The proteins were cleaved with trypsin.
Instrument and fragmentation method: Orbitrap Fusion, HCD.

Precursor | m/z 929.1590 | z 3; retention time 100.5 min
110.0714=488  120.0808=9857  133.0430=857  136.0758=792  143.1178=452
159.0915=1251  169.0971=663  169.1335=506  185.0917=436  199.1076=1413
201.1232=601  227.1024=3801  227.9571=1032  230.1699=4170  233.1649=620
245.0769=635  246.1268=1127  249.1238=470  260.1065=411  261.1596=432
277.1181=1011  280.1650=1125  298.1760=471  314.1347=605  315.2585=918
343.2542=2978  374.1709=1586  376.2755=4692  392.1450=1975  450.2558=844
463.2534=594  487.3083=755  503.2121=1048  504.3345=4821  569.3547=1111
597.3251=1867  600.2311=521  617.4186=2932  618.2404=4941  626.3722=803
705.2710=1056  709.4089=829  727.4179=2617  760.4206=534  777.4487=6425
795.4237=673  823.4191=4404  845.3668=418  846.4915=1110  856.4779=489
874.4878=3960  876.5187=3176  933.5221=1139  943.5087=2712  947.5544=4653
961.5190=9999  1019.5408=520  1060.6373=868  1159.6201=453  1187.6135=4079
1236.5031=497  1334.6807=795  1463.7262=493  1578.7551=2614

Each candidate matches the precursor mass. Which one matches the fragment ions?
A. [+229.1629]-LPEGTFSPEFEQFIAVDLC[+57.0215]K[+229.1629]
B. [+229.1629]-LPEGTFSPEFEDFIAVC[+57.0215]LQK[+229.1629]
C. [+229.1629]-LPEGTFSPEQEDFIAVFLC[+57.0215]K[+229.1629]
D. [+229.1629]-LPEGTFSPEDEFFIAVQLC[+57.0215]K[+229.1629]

[+229.1629]-LPEGTFSPEFEDFIAVC[+57.0215]LQK[+229.1629], labeled B.

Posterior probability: 0.99
Labelled peaks:
- 120.0808: immonium F
- 133.0430: immonium C(cam)
- 185.0917: internal SP
- 199.1076: internal PE-CO
- 227.1024: internal PE
- 230.1699: whole tag
- 233.1649: internal FI-CO
- 245.0769: internal ED
- 249.1238: internal TF
- 260.1065: internal VC[+57.0215]
- 261.1596: internal FI
- 277.1181: internal EF
- 314.1347: internal SPE
- 315.2585: a1
- 343.2542: b1
- 374.1709: internal PEF
- 376.2755: y1
- 392.1450: internal FED
- 487.3083: y2-NH3
- 503.2121: internal PEFE
- 504.3345: y2
- 569.3547: b3
- 617.4186: y3
- 618.2404: internal PEFED
- 626.3722: b4
- 709.4089: b5-H2O
- 727.4179: b5
- 760.4206: y4-NH3
- 777.4487: y4
- 846.4915: a6
- 856.4779: b6-H2O
- 874.4878: b6
- 876.5187: y5
- 933.5221: a7
- 943.5087: b7-H2O
- 947.5544: y6
- 961.5190: b7
- 1060.6373: y7
- 1159.6201: a9
- 1187.6135: b9
- 1334.6807: b10
- 1463.7262: b11
- 1578.7551: b12